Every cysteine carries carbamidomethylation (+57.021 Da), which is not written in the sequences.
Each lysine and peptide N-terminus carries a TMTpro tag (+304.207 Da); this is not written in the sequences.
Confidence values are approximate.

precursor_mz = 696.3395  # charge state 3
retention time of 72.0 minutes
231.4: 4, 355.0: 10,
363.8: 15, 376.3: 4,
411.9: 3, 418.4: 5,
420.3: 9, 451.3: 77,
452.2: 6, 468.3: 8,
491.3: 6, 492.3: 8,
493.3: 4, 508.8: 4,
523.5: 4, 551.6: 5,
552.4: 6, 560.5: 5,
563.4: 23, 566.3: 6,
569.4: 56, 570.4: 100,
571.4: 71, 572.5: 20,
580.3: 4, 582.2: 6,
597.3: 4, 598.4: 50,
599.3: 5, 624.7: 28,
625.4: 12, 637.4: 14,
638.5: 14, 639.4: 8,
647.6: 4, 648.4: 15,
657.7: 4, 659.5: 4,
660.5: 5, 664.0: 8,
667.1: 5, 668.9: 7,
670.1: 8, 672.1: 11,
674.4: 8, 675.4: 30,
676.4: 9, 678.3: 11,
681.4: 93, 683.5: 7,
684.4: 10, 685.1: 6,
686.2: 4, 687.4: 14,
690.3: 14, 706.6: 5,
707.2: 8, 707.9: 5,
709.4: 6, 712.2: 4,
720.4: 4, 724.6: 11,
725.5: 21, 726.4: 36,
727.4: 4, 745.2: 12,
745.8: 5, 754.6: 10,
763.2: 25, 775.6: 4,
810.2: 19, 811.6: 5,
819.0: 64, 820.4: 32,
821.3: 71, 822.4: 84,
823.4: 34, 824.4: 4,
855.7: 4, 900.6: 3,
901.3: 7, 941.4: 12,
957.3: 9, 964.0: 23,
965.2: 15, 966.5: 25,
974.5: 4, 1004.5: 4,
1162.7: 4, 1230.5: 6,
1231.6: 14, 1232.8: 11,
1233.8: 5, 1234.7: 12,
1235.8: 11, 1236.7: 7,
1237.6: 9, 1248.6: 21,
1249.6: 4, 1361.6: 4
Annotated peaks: 451.3 (y(1) +K) | 598.4 (y(2) +F) | 726.4 (y(3) +Q) | 363.8 (y(3)(2+)) | 420.3 (y(4)(2+) +I) | 468.3 (b(1) +Y) | 1004.5 (b(5)) | 560.5 (b(6)(2+) +D) | 1248.6 (b(7) +E) | 624.7 (b(7)(2+)) | 1361.6 (b(8) +I) | 681.4 (b(8)(2+)) | 745.2 (b(9)(2+) +Q) | 819.0 (b(10)(2+) +F) | 580.3 (y(2)-18) | 810.2 (y(10)(2+) or b(10)-18(2+)) | 690.3 (precursor-18(3+)) | 452.2 (y(1) iso1) | 599.3 (y(2) iso1) | 727.4 (y(3) iso1) | 1249.6 (b(7) iso1)
Best candidate: YCTDCDEIQFK, near certain
Modified residues: only the fixed ones | Precursor mass error: -1.4 ppm | Bonds covered: 7 of 10 | From protein: E3 SUMO-protein ligase PIAS1 (PIAS1, O75925) | Protein positions: 398-408 | Organism: Homo sapiens | Stretches of unproven order: C2-C5

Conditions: The origin of the sample is Homo sapiens. Urea lysis, reduction/alkylation, LysC/trypsin digestion, TMTpro 16-plex labelling, high-pH RP fractionation (24 proteome fractions; Fe-NTA then TiO2 phosphoenrichment), nanoLC C18 120 min on Orbitrap Fusion Lumos, SPS-MS3 for proteome, HCD MS2 for phosphoproteome. The sample: material: cultured cells; health: pancreatic ductal adenocarcinoma (KRAS mutant); extract: total peptides (global proteome); multiplexed conditions: SCH772984 1 uM vs vehicle (DMSO), 1 h and 24 h; fraction: 16. Digestion enzyme: trypsin. These are CID spectra acquired on Orbitrap Fusion Lumos. Expect fragment mass errors of up to 0.5 m/z.